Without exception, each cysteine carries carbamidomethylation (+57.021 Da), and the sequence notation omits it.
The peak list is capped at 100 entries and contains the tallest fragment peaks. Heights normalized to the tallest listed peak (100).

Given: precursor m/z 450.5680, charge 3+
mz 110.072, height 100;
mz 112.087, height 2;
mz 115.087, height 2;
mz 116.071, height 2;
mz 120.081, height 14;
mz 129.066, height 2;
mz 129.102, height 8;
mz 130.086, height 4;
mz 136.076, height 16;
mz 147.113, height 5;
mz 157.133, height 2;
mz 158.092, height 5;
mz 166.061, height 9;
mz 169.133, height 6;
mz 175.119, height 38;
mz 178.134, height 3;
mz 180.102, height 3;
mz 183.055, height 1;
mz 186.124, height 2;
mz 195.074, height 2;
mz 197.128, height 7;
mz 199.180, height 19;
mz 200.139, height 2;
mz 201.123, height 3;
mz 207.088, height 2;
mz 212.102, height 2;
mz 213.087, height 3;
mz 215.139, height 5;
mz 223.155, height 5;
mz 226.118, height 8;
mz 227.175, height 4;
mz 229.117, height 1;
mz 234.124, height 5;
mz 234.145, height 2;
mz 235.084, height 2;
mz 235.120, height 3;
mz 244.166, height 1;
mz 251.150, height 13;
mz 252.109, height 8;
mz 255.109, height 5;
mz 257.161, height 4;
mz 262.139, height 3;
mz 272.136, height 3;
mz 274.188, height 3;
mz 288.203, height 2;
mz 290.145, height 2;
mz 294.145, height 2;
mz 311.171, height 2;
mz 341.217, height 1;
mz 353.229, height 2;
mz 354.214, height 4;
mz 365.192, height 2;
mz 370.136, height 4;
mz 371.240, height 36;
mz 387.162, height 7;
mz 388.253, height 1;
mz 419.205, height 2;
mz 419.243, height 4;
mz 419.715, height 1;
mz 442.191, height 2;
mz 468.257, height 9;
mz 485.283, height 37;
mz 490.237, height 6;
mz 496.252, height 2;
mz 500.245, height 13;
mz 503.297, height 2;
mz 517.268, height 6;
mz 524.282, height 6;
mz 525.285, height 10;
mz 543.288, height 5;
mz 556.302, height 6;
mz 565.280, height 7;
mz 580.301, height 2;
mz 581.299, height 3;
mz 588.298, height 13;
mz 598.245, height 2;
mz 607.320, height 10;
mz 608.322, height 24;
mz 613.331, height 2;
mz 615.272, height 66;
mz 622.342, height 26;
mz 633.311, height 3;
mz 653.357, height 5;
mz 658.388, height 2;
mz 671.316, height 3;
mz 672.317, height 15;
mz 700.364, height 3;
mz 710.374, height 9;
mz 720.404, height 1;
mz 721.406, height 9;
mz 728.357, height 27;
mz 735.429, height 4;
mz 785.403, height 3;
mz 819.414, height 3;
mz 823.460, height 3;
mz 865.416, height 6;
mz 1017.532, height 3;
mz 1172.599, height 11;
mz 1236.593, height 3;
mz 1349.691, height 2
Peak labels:
ion	m/z
y(1) +R	175.119
y(2) +V	274.188
y(3) +P	371.240
y(3)(2+)	186.124
y(4) +N	485.283
y(5) +H	622.342
y(6) +L	735.429
b(2) +DR	272.136
b(3) +D	387.162
b(4) +L	500.245
b(5) +D	615.272
b(6) +L	728.357
b(7) +H	865.416
b(8)(2+) +N	490.237
b(10)(2+) +PV	588.298
y(1)-NH3	158.092
y(2)-NH3	257.161
y(3)-H2O	353.229
y(3)-NH3	354.214
y(4)-NH3	468.257
b(2)-NH3	255.109
b(3)-NH3	370.136
b(5)-NH3	598.245
a(6)	700.364
p	1349.691
PV-CO internal	169.133
PV internal	197.128
DL-CO internal	201.123
NP internal	212.102
LH-CO internal	223.155
DL internal	229.117
LH internal	251.150
HN internal	252.109
NPV internal	311.171
LHN internal	365.192
imm(H)	110.072
imm(R-NH3)	112.087
First choice: DRDLDLHNPVR
Estimated confidence: 99%
PTMs: none; Chemical formula: C56H92N20O19; Calculated monoisotopic mass: 1348.6848 Da; Mass error: -1.9 ppm; Share of listed intensity explained: 61%; Precursor neutral mass: 1348.682 Da; Order taken from the database: D1-R2

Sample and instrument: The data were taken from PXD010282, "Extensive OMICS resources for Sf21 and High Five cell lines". Species listed for the study: Spodoptera frugiperda and Trichoplusia ni. Sample conditions: strain: Sf21; material: cells; extract: tryptic peptides, high pH reversed-phase prefractionated; method: MaxQuant Andromeda peak list, HCD FTMS. Digestion of the proteins employed trypsin. Fragments with a clear isotope pattern were recalculated as singly charged ions.